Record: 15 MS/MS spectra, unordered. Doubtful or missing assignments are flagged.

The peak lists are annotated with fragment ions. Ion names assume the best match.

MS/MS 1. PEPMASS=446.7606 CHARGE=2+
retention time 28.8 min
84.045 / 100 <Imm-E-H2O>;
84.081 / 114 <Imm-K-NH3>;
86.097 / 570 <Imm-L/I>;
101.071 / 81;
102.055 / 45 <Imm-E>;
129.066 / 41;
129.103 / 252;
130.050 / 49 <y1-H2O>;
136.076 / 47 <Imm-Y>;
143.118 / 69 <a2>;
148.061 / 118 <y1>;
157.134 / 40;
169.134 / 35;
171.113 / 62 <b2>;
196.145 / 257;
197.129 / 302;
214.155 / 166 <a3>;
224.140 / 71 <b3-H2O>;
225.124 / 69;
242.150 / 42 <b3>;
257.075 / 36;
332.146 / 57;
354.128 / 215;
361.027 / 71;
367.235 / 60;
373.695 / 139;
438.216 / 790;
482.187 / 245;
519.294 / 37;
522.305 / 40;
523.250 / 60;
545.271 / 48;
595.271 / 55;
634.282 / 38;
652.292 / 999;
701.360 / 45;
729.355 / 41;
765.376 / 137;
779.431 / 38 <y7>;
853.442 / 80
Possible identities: {"IGAVKYLE": "80%", "QIVYKLE": "10%", "QIVYLKE": "5%"}

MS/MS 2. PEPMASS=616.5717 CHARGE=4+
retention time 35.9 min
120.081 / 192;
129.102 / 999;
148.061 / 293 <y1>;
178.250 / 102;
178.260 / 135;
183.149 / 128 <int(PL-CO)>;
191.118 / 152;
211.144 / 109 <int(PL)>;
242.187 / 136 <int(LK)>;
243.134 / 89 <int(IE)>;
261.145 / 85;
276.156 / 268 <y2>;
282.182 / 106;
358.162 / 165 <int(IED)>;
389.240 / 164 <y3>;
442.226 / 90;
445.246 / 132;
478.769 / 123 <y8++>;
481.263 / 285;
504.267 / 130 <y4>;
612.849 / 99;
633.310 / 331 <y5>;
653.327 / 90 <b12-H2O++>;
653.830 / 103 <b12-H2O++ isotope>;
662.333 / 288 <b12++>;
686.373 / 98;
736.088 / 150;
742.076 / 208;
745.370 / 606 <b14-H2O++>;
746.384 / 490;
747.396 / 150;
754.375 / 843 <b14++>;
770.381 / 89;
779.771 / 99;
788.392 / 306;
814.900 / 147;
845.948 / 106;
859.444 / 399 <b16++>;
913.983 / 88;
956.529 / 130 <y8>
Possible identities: {"LQSHQASAARWSPSPLIEDLKE": "90%"}

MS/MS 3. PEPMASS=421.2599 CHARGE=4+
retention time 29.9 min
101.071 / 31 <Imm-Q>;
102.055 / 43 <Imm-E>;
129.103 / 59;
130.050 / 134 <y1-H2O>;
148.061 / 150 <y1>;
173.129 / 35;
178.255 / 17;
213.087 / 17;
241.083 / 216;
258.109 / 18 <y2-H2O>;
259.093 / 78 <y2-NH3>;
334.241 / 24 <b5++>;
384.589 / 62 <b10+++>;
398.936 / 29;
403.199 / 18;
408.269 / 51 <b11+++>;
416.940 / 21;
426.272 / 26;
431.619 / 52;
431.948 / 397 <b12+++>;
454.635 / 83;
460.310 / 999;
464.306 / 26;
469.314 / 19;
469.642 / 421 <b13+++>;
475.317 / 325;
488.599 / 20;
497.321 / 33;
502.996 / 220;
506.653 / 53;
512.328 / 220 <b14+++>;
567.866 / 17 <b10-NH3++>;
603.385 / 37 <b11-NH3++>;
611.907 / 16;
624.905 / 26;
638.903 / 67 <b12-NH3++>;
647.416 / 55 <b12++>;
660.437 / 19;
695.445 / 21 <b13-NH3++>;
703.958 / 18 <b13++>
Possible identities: {"RLKIRGSLARAALQE": "90%"}

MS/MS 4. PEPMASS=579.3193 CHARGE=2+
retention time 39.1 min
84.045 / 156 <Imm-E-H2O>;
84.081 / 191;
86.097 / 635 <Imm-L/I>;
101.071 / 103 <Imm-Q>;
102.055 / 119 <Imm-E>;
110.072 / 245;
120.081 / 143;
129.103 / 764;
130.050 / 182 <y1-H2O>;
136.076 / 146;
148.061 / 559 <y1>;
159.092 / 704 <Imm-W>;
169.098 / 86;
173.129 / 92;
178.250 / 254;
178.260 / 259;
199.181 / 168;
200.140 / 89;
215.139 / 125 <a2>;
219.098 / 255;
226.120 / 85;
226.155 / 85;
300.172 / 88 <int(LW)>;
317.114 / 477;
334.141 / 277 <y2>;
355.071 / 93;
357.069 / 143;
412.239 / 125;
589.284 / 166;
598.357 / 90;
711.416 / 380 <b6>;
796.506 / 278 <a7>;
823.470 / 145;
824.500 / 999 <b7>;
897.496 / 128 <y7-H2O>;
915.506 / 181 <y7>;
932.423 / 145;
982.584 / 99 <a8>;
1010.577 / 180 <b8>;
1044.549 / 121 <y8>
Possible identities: {"IEQRLALWE": "99%"}

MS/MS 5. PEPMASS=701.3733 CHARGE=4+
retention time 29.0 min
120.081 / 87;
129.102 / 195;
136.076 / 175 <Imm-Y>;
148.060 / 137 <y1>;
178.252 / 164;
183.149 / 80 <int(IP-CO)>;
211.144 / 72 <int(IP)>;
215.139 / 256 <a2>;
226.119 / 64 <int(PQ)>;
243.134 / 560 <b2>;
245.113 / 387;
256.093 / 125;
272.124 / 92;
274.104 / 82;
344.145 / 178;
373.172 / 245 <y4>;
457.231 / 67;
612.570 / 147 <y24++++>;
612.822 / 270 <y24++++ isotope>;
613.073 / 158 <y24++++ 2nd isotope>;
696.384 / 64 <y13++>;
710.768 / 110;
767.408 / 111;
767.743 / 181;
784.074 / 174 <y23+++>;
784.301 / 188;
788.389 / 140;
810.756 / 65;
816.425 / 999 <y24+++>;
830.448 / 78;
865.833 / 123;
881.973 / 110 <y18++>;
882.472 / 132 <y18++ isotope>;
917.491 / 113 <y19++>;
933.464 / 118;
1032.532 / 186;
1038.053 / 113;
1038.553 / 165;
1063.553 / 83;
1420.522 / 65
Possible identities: {"LEIPPQYQAGGSGIHRPVAKKAMPGAE": "90%"}

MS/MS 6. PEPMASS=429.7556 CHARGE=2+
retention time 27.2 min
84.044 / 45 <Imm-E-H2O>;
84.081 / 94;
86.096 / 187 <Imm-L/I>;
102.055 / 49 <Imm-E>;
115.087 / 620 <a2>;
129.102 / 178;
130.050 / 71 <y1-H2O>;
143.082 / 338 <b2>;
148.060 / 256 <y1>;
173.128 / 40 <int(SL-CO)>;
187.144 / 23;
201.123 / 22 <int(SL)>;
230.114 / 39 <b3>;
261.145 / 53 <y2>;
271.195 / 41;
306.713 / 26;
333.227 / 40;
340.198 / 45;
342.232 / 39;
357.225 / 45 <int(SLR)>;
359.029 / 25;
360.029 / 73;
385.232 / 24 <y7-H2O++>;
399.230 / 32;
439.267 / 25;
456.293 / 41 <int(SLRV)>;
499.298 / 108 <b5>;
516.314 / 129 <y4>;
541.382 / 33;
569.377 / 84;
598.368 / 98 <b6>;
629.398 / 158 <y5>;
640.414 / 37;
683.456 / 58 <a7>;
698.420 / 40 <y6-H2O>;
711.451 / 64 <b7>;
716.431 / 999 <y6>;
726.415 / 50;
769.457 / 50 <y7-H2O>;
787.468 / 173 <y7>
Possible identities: {"AASLRVLE": "99%"}

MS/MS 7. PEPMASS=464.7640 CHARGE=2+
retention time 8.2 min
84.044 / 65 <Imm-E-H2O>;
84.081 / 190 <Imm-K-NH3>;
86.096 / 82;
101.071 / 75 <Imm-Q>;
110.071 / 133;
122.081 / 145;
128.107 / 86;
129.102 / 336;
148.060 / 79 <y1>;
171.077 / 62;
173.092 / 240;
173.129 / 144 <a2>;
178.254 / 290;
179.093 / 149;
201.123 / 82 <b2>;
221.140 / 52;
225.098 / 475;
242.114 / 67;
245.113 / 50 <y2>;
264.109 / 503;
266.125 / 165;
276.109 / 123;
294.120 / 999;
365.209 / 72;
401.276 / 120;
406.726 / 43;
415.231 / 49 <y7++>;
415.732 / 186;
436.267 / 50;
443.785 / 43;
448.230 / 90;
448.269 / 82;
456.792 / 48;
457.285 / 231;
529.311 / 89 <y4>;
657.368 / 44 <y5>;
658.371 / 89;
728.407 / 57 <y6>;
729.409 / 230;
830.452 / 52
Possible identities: {"VTAQKRPE": "90%"}

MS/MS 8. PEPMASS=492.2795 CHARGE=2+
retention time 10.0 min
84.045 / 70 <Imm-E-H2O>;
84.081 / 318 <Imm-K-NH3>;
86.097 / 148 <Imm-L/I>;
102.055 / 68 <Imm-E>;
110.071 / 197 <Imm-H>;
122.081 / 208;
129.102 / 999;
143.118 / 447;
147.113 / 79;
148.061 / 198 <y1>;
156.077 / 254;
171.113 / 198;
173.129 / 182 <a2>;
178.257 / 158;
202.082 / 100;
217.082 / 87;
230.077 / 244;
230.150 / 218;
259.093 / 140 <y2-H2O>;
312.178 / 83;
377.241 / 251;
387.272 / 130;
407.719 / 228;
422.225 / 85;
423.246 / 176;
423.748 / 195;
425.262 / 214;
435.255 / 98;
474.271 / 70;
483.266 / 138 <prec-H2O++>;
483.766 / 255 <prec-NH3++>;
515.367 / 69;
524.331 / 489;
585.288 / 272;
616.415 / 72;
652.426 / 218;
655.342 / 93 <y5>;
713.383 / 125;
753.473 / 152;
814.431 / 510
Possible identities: {"SIKHLKEE": "90%"}

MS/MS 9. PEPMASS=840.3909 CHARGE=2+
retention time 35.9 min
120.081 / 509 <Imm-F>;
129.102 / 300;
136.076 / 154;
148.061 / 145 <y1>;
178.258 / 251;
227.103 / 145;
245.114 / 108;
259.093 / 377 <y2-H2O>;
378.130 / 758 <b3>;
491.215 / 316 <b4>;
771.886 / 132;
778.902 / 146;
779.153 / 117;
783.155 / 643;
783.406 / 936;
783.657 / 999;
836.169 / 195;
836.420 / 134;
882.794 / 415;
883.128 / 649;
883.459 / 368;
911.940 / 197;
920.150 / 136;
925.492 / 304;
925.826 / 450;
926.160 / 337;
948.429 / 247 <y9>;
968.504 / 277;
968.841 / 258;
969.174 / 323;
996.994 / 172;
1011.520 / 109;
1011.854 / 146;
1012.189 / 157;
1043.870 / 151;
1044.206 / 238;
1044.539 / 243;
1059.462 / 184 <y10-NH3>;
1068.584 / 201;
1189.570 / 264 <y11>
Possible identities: {"DDFILQANKATGEEE": "90%"}

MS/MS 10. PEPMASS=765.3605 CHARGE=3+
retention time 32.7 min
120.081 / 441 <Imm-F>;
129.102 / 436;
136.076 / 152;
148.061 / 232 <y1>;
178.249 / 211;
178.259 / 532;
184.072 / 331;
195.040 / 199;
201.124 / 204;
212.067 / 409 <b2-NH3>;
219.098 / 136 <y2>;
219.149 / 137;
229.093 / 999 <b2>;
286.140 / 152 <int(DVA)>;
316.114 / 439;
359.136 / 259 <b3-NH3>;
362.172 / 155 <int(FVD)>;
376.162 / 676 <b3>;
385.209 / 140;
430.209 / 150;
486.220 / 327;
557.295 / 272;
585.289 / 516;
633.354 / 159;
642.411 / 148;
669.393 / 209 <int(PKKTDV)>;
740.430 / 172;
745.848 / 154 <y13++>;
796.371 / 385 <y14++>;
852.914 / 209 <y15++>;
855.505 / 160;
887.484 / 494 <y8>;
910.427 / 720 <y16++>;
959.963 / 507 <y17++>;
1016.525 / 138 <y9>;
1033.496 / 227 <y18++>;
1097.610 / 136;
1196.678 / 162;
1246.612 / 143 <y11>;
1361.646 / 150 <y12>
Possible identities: {"NNFVDLTEDTEEPKKTDVAE": "99%"}

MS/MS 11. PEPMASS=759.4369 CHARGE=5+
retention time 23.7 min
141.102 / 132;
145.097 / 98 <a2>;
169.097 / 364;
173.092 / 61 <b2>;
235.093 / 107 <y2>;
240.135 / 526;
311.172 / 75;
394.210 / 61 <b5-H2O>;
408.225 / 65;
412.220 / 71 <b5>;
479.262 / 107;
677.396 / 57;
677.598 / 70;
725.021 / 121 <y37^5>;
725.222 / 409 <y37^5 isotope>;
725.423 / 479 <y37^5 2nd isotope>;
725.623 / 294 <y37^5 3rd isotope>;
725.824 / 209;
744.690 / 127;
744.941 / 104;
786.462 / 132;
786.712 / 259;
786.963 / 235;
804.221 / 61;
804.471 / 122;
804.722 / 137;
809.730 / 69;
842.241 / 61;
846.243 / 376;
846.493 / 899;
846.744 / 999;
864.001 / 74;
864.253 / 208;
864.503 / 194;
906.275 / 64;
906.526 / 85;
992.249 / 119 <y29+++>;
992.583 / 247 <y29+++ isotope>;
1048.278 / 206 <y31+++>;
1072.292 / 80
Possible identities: {"TAPAAPAAPAPAEKTPVKKKARKSAGAAKRKASGPPVSE": "60%"}

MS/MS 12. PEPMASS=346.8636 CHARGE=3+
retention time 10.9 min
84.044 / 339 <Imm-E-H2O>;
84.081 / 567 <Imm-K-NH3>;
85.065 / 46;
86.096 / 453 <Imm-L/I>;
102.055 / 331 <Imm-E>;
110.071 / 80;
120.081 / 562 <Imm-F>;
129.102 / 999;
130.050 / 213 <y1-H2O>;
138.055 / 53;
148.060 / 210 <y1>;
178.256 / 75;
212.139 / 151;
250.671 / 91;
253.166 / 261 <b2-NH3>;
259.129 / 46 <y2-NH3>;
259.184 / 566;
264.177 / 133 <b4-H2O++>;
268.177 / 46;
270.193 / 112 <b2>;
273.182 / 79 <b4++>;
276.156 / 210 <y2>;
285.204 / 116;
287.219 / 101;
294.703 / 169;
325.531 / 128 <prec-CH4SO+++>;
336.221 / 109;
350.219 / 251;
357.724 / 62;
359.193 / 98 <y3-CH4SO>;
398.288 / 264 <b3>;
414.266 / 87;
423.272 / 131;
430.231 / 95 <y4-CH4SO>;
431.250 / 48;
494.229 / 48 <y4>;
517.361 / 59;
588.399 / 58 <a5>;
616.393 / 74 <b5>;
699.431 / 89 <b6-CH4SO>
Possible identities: {"IRKFAM(ox)KE": "99%"}

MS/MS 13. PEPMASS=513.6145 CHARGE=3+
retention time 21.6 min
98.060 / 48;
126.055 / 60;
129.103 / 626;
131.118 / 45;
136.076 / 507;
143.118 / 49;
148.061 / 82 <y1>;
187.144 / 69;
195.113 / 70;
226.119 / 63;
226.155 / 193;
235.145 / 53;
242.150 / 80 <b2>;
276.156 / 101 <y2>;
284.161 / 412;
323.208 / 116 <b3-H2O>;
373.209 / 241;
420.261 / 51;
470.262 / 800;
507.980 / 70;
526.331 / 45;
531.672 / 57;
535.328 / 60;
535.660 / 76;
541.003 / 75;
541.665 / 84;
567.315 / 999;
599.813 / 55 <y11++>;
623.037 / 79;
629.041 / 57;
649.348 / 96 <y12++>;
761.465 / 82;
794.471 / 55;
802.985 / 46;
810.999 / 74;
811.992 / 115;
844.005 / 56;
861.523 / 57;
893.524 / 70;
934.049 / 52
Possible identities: {"LQVTVGRHGDSLKE": "90%"}

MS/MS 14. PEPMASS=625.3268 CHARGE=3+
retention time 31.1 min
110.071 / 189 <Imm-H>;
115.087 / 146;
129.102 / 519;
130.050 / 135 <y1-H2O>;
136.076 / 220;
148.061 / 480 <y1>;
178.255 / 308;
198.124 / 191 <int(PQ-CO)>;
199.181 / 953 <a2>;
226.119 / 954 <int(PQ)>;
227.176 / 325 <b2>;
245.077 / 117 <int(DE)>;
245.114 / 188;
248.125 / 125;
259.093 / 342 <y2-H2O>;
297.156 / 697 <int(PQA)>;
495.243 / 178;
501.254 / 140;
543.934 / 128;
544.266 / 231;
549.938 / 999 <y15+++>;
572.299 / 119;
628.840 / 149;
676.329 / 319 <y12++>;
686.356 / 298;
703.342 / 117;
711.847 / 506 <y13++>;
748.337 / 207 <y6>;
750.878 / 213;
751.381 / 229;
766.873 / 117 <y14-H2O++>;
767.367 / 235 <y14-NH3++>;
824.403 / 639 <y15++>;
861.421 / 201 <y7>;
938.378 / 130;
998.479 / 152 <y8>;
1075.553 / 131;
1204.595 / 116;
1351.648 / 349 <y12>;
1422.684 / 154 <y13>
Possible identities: {"ILPQAPANAHLKDLDEE": "90%"}

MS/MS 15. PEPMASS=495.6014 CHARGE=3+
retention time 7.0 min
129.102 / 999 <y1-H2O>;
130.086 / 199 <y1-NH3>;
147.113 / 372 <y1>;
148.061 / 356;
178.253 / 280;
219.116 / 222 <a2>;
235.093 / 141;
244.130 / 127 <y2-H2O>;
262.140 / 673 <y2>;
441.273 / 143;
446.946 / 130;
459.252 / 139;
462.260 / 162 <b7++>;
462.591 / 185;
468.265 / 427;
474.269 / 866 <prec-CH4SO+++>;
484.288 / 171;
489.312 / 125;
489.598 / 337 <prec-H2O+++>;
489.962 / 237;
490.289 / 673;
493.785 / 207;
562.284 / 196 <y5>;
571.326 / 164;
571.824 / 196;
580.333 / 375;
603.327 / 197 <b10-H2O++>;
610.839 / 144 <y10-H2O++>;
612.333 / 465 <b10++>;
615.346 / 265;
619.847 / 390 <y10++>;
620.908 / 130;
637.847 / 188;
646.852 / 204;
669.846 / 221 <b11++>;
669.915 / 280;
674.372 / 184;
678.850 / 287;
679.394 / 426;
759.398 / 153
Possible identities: {"M(ox)VYRKTKGKDDK": "90%"}

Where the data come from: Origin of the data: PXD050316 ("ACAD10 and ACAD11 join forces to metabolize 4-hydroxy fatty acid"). Origin (species): Homo sapiens. The sample: material: cell lysate affinity pull-down; extract: anti-HA pull-down. Protein digestion was performed with Glu-C. Fragmentation: HCD; instrument: Orbitrap Fusion Lumos.